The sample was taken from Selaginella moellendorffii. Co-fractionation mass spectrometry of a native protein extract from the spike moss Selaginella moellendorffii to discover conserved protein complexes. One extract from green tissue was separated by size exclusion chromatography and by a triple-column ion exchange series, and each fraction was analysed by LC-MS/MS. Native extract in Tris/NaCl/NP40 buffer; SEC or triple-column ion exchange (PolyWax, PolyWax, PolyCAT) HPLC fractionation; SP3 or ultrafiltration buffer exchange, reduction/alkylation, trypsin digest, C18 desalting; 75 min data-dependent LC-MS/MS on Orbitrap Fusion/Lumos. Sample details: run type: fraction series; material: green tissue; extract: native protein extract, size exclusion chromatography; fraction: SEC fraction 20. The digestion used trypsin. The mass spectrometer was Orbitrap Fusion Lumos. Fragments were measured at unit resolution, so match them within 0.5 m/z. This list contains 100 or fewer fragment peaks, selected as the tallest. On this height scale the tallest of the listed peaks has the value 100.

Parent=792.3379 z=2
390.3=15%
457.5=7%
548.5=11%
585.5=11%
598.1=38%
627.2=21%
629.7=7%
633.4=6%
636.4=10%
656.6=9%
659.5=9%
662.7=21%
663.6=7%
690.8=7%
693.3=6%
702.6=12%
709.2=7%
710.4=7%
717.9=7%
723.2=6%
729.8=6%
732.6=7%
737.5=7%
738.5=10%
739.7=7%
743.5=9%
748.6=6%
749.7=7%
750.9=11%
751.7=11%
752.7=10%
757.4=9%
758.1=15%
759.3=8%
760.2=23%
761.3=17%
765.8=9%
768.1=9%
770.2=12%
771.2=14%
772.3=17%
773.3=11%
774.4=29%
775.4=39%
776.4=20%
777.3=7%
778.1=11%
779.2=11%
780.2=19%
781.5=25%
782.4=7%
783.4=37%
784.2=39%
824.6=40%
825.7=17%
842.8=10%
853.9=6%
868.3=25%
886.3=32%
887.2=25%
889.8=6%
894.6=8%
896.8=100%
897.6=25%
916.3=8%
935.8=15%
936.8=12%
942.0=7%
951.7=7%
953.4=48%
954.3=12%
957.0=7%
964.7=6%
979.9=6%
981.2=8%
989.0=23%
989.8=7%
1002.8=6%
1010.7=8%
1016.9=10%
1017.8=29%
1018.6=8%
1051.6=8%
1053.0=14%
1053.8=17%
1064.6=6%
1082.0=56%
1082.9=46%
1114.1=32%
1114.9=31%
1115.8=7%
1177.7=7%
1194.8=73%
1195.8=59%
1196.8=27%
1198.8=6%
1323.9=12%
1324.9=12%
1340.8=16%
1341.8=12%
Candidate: MEEPSWSDNTYPK
Probability: 0.90
Also possible: n/a
Formula: C69H98N16O25S; Calculated monoisotopic mass: 1582.6610 Da; Bond coverage: 6 of 12; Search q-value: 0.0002; Order not fixed by the main ion series: M1-E2, P4-S5, D8-Y11, P12-K13
What each peak is: 390.3 [b3]; 598.1 [y10++]; 662.7 [y11++]; 737.5 [y6]; 783.4 [precursor-H2O++]; 824.6 [y7]; 825.7 [y7 isotope]; 1010.7 [y8]; 1194.8 [y10]; 1195.8 [y10 isotope]; 1323.9 [y11]; 1324.9 [y11 isotope]; 1340.8 [b11]; 1341.8 [b11 isotope]